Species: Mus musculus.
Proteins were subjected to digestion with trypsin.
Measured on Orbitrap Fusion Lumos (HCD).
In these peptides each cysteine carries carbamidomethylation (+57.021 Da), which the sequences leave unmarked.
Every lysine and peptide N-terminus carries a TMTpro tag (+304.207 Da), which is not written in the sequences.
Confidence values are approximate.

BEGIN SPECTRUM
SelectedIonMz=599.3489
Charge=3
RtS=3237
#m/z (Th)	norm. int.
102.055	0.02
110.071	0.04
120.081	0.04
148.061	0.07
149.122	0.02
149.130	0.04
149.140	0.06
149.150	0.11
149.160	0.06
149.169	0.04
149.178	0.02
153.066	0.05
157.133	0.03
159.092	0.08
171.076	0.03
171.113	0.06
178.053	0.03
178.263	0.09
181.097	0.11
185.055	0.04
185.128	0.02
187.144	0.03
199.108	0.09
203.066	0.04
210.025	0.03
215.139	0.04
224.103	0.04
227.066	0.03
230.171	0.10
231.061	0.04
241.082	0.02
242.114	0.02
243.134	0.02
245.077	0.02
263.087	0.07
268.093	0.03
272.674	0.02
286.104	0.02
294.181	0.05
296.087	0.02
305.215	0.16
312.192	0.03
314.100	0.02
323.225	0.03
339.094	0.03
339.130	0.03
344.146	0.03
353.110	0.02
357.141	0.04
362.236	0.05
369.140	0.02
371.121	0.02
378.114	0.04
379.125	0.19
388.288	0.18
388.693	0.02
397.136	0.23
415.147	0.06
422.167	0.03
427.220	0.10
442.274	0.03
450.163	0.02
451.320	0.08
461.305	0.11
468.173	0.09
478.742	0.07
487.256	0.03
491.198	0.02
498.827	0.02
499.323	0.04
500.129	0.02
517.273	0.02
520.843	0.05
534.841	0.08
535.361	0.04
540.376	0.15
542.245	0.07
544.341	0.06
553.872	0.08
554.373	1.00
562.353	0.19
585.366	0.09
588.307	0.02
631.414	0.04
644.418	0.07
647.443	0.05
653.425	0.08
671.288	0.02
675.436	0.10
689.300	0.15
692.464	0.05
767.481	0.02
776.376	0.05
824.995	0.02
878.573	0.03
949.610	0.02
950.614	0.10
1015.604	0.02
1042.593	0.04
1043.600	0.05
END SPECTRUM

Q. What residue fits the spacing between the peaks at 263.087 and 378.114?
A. gap=115.027; residue=aspartate (D); residue mass=115.027

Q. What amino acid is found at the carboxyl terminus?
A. E = glutamate.

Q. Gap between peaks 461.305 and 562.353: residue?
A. The step is 101.048; threonine (T) has residue mass 101.048 and matches it.

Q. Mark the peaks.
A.
ion	m/z
y1 +E	148.061
y2 +D	263.087
y3 +D	378.114
y4 +I	491.198
y6 +PT	689.300
b1 +G	362.236
b2 +V	461.305
b3 +T	562.353
b4 +I	675.436
b5++ +K	554.373
b7++ +PT	653.425
b9++ +ID	767.481
b10++ +D	824.995
y2-H2O	245.077
y6-H2O	671.288
b3-H2O	544.341
b7-H2O++	644.418
a4	647.443
PTI-H2O internal	294.181
PTI internal	312.192
IDD internal	344.146
PTID internal	427.220
PTIDD internal	542.245
KPT internal	631.414
imm. E	102.055
cleaved tag	305.215

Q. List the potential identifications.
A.
1. GVTIKPTIDDE (prob. 0.99)